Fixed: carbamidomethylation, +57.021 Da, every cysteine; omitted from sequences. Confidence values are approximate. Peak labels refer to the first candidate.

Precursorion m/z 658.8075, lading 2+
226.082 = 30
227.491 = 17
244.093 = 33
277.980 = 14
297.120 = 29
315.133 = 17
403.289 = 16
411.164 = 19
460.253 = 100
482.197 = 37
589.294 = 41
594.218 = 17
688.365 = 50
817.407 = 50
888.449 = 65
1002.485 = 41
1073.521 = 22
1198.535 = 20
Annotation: y(4) 460.253 | y(5) 589.294 | y(6) 688.365 | y(7) 817.407 | y(8) 888.449 | y(9) 1002.485 | y(10) 1073.521 | b(2) 244.093 | b(3) 315.133 | b(2)-H2O 226.082 | b(3)-H2O 297.120 | b(4)-H2O 411.164 | b(5)-H2O 482.197
Shortlist:
- ENANAEVEPSTR - near certain
Molecular formula: C52H85N17O23 | Calculated monoisotopic mass: 1315.6004 Da | Mass error: +0.0 ppm | Share of listed intensity explained: 86% | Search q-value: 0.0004 | Protein: Ectonucleoside triphosphate diphosphohydrolase 2 (BV898_00100, A0A1W0XF32) | Position in protein: 216-227 | Precursor neutral mass: 1315.600 Da

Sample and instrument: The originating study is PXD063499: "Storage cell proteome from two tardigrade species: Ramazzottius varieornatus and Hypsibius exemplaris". Species listed for the study: Ramazzottius varieornatus and Hypsibius exemplaris. Experimental condition: material: storage cells; treatment: starved 48 h. Peptides were generated by digestion with trypsin. Mass spectrometer Orbitrap Exploris 480, fragmentation HCD.